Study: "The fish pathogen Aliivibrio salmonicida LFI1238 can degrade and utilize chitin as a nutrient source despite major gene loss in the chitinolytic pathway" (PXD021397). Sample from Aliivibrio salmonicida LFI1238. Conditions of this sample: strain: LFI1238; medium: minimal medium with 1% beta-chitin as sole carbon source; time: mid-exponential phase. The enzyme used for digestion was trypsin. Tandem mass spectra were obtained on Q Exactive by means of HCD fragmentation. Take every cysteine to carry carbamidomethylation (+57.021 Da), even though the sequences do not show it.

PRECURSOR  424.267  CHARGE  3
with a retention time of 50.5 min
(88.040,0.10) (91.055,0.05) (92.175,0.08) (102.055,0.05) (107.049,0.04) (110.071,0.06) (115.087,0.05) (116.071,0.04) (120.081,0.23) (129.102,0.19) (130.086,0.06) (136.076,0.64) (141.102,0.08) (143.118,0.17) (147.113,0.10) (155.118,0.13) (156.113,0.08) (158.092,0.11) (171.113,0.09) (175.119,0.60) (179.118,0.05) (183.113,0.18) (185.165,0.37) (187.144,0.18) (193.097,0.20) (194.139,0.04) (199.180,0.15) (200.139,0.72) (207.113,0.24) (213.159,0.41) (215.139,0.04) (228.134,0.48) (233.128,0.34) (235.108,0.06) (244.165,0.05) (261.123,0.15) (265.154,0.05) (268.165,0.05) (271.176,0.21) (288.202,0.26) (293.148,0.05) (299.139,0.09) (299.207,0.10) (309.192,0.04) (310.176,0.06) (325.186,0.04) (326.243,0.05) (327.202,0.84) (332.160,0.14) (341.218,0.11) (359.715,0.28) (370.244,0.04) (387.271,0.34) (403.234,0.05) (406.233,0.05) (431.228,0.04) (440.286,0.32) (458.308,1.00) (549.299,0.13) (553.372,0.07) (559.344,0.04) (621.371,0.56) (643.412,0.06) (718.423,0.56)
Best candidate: NLVLIPYAVIR
Assignment confidence: firm
Lower-ranked matches: none close
Formula: C61H103N15O14
Monoisotopic mass: 1269.7809 Da
Intensity explained: 76%
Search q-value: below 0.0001
From protein: Peptidase E (pepE, B6ESN9)
Location: 36-46
Fragment assignments:
136.076 imm Y
143.118 AV-CO internal
158.092 y1-NH3
171.113 AV internal
175.119 y1
185.165 LV-CO internal
194.139 y3²⁺
200.139 a2
207.113 YA-CO internal
213.159 LV internal
228.134 b2
233.128 PY-CO internal
235.108 YA internal
261.123 PY internal
271.176 y2-NH3
288.202 y2
299.207 a3
309.192 b3-H2O
310.176 b3-NH3
326.243 LVL internal
327.202 b3
332.160 PYA internal
359.715 y6²⁺
370.244 y3-NH3
387.271 y3
431.228 PYAV internal
440.286 b4
458.308 y4
553.372 b5
621.371 y5
718.423 y6